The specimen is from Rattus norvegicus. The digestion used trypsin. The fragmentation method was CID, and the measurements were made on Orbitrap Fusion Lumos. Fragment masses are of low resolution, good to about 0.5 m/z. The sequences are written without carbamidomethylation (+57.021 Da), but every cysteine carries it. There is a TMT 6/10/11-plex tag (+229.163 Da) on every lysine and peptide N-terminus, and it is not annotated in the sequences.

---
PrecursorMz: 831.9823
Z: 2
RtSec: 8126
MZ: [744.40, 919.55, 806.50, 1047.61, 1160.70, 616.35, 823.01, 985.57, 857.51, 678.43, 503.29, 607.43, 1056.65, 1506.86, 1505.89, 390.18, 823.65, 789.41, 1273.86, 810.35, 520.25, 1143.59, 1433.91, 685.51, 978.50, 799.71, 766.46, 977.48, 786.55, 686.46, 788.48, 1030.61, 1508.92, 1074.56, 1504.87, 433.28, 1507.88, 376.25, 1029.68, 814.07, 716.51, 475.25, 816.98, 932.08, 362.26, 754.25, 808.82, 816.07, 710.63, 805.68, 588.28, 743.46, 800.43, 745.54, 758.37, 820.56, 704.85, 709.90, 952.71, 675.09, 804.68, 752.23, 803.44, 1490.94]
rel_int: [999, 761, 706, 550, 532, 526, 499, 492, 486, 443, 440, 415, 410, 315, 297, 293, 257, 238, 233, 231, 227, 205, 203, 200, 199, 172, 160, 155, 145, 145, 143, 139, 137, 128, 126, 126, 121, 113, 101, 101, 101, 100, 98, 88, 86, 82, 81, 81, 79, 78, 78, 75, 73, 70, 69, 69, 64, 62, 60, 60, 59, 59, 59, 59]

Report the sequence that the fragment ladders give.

Taking the precursor at m/z 831.9823 with its charge of 2+, we get a neutral mass of 1661.950 Da.

y series, read from the C-terminus, starting from water plus a proton (19.018):
y1 376.25: +357.23 = K(+229.16)
y2 433.28: +57.03 = G
y3 520.25: +86.97 = S
y4 607.43: +87.18 = S
y5 678.43: +71.00 = A
y6 806.50: +128.07 = Q
y7 919.55: +113.05 = L/I
y8 1047.61: +128.06 = Q
y9 1160.70: +113.09 = L/I
y10 1273.86: +113.16 = L/I
Whole peptide (MH+) minus the last y ion: 389.10 = C(+57.02) with the terminal +229.16

For the b series, read from the N-terminus and start from a proton (1.007):
b1 390.18: +389.17 = C(+57.02) with the terminal +229.16
b2 503.29: +113.11 = L/I
b3 616.35: +113.06 = L/I
b4 744.40: +128.05 = Q
b5 857.51: +113.11 = L/I
b6 985.57: +128.06 = Q
b7 1056.65: +71.08 = A
b8 1143.59: +86.94 = S
The last b ion falls 501.36 short of MH+ minus water, which corresponds to an open gap

We match the spectrum to CLLQIQASSGK, calculated mass 1661.954 Da. These steps cannot tell L from I.

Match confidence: 99%
Peak labels: [(376.25, "y1"), (433.28, "y2"), (520.25, "y3"), (607.43, "y4"), (678.43, "y5"), (806.50, "y6"), (919.55, "y7"), (1047.61, "y8"), (1160.70, "y9"), (1273.86, "y10"), (390.18, "b1"), (503.29, "b2"), (616.35, "b3"), (744.40, "b4"), (857.51, "b5"), (985.57, "b6"), (1056.65, "b7"), (1143.59, "b8"), (788.48, "y6-H2O"), (789.41, "y6-NH3"), (1029.68, "y8-H2O"), (1030.61, "y8-NH3"), (362.26, "a1"), (475.25, "a2"), (588.28, "a3"), (716.51, "a4"), (823.01, "p-H2O 2+"), (745.54, "b4 M+1")]